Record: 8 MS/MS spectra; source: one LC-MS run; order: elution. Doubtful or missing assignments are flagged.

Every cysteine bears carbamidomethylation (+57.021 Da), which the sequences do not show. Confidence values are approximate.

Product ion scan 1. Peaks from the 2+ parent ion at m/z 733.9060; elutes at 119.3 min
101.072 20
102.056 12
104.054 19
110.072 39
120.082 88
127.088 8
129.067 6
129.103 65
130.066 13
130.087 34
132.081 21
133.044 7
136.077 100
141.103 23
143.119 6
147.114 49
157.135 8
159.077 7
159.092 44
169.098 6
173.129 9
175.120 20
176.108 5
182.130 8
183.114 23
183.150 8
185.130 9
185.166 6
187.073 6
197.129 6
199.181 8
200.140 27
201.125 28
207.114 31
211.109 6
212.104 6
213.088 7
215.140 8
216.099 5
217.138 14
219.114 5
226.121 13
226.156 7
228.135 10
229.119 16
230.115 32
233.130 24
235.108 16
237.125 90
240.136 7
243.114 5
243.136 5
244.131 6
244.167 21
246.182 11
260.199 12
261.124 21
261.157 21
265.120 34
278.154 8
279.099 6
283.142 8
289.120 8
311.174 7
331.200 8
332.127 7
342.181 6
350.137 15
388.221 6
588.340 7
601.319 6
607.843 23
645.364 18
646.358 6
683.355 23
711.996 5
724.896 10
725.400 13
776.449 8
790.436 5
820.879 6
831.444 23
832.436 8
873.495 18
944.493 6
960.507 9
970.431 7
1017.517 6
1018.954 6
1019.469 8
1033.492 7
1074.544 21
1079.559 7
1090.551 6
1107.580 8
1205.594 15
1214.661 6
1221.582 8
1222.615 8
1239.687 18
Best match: unassigned

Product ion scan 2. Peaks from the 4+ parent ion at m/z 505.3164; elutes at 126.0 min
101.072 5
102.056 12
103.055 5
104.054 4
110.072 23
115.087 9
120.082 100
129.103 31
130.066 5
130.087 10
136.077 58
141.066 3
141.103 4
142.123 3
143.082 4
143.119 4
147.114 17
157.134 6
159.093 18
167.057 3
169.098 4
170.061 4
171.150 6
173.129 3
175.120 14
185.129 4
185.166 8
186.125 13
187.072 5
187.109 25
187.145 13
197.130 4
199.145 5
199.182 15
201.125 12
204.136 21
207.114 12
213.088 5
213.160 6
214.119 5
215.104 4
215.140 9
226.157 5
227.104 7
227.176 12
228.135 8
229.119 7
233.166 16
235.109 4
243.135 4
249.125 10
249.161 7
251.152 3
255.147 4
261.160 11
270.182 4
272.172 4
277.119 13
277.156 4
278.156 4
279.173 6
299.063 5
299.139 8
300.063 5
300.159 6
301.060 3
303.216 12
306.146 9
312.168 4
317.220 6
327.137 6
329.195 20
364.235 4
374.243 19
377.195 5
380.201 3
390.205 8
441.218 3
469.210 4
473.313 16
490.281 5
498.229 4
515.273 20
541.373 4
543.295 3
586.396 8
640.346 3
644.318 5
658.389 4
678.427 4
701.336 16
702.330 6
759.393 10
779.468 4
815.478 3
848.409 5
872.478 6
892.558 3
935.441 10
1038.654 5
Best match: IFELIHPKPEILIVGLGK isolated at M+2
Certainty: 0.99
Next best: n/a
Calculated mass: 2015.2183 Da | Cleavages seen: 9 of 17
Ion assignments: immonium E (102.056), immonium H (110.072), immonium F (120.082), y1-H2O (129.103), y1-NH3 (130.087), y1 (147.114), y2-H2O (186.125), y2-NH3 (187.109), y2 (204.136), int. GLG (228.135), a2 (233.166), b2 (261.160), int. IVG (270.182), y3 (317.220), int. LIH (364.235), y4 (374.243), b3 (390.205), y5 (473.313), y6 (586.396), int. PKPEIL (678.427), y10 (1038.654)

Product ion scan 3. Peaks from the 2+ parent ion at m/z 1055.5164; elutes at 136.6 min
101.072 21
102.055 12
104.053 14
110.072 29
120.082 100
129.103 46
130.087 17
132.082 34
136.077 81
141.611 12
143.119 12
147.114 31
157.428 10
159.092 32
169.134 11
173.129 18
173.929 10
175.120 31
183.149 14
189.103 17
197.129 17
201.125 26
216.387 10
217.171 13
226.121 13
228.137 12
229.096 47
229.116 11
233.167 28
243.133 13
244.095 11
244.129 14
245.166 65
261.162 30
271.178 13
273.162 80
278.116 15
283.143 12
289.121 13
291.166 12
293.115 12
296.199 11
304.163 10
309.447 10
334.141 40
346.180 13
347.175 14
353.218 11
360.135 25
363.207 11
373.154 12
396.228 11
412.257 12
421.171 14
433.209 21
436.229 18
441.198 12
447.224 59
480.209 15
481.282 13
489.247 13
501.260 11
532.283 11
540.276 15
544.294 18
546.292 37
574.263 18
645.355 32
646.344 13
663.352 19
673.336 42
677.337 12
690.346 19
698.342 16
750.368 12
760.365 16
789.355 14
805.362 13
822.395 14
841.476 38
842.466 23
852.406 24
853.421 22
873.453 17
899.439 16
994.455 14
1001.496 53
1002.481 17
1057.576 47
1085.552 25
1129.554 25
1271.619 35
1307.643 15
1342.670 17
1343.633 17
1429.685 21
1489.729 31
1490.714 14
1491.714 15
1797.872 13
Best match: FINNMFAWDEPVVVNGEK isolated at M+1
Certainty: 0.99
Next best: n/a
Calculated mass: 2108.0037 Da | Cleavages seen: 11 of 17
Ion assignments: immonium E (102.055), immonium M (104.053), immonium F (120.082), y1-H2O (129.103), y1-NH3 (130.087), y1 (147.114), immonium W (159.092), a2 (233.167), b2 (261.162), int. PVV (296.199), int. NNM (360.135), int. AWD (373.154), int. VVVN (412.257), int. DEPV (441.198), y4 (447.224), b4 (489.247), y5 (546.292), y6 (645.355), y8 (841.476), y10 (1085.552), y11 (1271.619), y12 (1342.670), y13 (1489.729)

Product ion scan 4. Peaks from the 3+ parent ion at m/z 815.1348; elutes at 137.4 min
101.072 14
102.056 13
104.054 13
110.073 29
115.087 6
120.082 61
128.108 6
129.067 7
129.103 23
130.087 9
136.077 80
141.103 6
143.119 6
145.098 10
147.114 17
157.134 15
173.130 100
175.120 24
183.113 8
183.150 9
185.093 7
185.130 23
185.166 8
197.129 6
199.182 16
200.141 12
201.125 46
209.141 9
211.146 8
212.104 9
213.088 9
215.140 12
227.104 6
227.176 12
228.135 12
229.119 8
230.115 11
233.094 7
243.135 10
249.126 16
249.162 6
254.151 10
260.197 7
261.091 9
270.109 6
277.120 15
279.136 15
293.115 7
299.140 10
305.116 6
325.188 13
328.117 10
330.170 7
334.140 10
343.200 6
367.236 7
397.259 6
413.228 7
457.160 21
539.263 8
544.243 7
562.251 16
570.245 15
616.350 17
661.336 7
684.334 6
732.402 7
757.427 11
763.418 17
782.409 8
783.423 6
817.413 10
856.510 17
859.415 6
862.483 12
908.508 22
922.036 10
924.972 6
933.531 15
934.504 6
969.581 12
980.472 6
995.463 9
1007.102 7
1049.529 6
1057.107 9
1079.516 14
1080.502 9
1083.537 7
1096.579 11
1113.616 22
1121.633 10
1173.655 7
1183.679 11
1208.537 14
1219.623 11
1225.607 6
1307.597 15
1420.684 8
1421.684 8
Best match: SIETGLTILEVLHKPWIDHIK isolated at M+1
Certainty: 0.85
Next best: none of these (0.15)
Calculated mass: 2441.3682 Da | Cleavages seen: 7 of 20
Ion assignments: immonium E (102.056), immonium H (110.073), y1-H2O (129.103), y1-NH3 (130.087), y1 (147.114), a2 (173.130), b2-H2O (183.113), b2 (201.125), y2 (260.197), b3 (330.170), y3 (397.259), y14-NH3^2 (862.483), y7 (908.508), y16-NH3^2 (969.581), y18^2 (1057.107), y19^2 (1121.633), y9 (1173.655)

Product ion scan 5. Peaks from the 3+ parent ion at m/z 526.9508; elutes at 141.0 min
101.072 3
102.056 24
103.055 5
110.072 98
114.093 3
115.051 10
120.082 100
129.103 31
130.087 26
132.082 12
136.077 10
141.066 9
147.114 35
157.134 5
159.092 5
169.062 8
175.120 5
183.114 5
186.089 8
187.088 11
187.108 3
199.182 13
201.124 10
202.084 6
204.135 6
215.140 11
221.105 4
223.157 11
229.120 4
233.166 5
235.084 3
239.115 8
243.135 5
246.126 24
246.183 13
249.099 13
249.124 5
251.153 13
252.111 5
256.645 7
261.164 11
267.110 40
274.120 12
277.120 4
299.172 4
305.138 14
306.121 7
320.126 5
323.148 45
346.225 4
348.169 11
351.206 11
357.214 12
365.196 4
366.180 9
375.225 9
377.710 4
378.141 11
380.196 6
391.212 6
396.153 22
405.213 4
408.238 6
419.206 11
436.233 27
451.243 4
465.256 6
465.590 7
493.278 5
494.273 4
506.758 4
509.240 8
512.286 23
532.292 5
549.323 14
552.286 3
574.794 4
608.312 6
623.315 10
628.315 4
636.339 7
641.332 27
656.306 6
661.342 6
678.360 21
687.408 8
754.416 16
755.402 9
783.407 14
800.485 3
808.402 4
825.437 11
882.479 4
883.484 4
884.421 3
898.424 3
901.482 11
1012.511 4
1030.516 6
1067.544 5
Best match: ANHLIEFLEHEVK
Certainty: 0.99
Next best: n/a
Calculated mass: 1577.8202 Da | Error: +6.6 ppm | Cleavages seen: 11 of 12
Ion assignments: immonium E (102.056), immonium H (110.072), immonium F (120.082), y1-H2O (129.103), y1-NH3 (130.087), y1 (147.114), b2-NH3 (169.062), b2 (186.089), int. EV-CO (201.124), int. IE-CO (215.140), int. HL-CO (223.157), int. EV (229.120), int. EH-CO (239.115), int. IE (243.135), y2 (246.183), int. EH-H2O (249.099), int. EF-CO (249.124), int. HL (251.153), int. NH (252.111), y4^2 (256.645), int. EH (267.110), int. EF (277.120), b3-H2O (305.138), b3-NH3 (306.121), b3 (323.148), int. HEV-H2O (348.169), y3-H2O (357.214), int. NHL (365.196), int. HEV (366.180), y3 (375.225), y6^2 (377.710), int. EHE-H2O (378.141), int. LEH (380.196), int. EHE (396.153), a4 (408.238), b4-NH3 (419.206), b4 (436.233), y7^2 (451.243), y11^3 (465.256), y11^3 13C (465.590), int. HLIE (493.278), y4-H2O (494.273), y8-H2O^2 (506.758), int. LEHE (509.240), y4 (512.286), b5-NH3 (532.292), b5 (549.323), y5-H2O (623.315), y5 (641.332), b6-NH3 (661.342), b6 (678.360), y6 (754.416), b7-NH3 (808.402), b7 (825.437), y7-H2O (883.484), y7 (901.482), y8-H2O (1012.511), y8 (1030.516), b9 (1067.544)

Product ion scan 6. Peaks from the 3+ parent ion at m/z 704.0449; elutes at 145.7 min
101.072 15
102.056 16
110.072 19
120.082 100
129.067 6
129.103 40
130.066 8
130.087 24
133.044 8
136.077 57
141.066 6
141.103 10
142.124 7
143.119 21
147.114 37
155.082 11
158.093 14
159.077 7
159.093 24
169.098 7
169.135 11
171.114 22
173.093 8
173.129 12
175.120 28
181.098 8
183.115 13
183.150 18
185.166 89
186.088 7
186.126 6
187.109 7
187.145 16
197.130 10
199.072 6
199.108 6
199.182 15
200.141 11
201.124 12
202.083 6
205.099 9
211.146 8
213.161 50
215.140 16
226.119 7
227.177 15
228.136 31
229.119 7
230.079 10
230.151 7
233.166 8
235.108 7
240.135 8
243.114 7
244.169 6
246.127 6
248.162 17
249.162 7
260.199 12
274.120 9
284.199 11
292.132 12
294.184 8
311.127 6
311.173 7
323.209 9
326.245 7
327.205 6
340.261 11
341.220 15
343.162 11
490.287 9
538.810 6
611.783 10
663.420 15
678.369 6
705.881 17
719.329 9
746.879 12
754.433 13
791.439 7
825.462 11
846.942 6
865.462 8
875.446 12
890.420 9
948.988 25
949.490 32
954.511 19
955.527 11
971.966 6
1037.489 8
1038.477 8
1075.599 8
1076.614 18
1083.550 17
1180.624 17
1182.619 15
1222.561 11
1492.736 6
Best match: VIFGSITSSIDRLDDELTK isolated at M+1
Certainty: 0.90
Next best: n/a
Calculated mass: 2108.1001 Da | Cleavages seen: 7 of 18
Ion assignments: immonium E (102.056), immonium F (120.082), y1-H2O (129.103), y1-NH3 (130.087), y1 (147.114), a2 (185.166), b2 (213.161), y2-H2O (230.151), y2 (248.162), int. FGS-H2O (274.120), int. FGS (292.132), y4 (490.287), y13^2 (746.879), y15^2 (846.942), y16^2 (875.446), y17^2 (948.988), y17^2 13C (949.490)

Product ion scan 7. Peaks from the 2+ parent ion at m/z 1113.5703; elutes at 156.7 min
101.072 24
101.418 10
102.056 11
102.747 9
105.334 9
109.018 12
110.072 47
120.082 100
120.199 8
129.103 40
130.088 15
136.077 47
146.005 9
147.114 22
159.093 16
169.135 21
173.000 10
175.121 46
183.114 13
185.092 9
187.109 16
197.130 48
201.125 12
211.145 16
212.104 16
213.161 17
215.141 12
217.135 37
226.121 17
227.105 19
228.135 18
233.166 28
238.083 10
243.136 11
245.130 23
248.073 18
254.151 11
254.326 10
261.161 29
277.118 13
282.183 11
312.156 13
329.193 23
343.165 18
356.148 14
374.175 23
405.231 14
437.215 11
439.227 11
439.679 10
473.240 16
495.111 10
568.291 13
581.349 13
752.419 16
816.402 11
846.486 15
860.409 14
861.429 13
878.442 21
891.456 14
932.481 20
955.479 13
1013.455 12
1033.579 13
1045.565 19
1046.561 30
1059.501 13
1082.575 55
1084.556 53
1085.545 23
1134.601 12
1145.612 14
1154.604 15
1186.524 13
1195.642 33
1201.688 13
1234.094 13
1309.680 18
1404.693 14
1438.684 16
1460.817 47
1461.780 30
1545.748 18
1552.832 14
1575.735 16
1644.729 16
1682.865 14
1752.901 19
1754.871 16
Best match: VPFESNENLITQTALYVMR isolated at M+1
Certainty: 0.75
Next best: VPFESNEN(+0.98)LITQTALYVMR (0.05); none of these (0.20)
Ion assignments under the best match: immonium Q (101.072), immonium E (102.056), immonium F (120.082), immonium Y (136.077), a2 (169.135), y1 (175.121), b2 (197.130), int. PFE (374.175), y3 (405.231), b4 (473.240), y4 (568.291), y6 (752.419), y16-H2O^2 (932.481), b9-NH3 (1013.455), y9 (1082.575), y10 (1195.642), y15 (1752.901)

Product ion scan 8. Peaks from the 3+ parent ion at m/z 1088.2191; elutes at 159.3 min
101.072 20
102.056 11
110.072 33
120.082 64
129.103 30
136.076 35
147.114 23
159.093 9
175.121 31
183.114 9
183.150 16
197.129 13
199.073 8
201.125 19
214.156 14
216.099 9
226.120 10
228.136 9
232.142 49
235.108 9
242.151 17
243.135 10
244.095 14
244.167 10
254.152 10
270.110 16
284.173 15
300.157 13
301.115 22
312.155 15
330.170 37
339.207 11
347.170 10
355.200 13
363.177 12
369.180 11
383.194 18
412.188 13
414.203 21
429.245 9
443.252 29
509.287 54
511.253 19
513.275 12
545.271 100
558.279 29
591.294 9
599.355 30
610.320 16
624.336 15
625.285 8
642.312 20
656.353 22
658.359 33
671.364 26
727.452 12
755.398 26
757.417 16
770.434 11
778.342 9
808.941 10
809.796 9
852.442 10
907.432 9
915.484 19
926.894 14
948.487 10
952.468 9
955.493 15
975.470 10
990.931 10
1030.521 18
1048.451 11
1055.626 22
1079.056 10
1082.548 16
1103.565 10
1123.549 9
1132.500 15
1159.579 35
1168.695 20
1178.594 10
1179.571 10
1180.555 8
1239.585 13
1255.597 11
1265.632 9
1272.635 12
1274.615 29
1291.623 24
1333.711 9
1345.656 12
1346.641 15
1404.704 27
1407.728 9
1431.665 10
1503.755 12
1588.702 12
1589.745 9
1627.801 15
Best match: ADIEWYDHNDVDHLEQILSQLKPVLDR isolated at M+1
Certainty: 0.90
Next best: n/a
Calculated mass: 3260.6102 Da | Cleavages seen: 9 of 26
Ion assignments: immonium Q (101.072), immonium E (102.056), immonium H (110.072), immonium Y (136.076), immonium W (159.093), y1 (175.121), b3 (300.157), y5 (599.355), y6 (727.452), b6 (778.342), b15^2 (926.894), b16^2 (990.931), y9 (1055.626), y10 (1168.695)

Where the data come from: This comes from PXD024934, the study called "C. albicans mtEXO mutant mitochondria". The sample derives from Candida albicans. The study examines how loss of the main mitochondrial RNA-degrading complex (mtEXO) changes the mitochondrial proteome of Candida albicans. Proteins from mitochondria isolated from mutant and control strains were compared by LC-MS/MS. Isolated mitochondria; filter-aided sample preparation with trypsin digestion on 30 kDa spin filters; LC-MS/MS on an LTQ Orbitrap Elite. Conditions of this sample: material: isolated mitochondria; extract: FASP trypsin digest. The digest was prepared with trypsin. The mass spectrometer used was LTQ Orbitrap Elite, with HCD as the fragmentation method.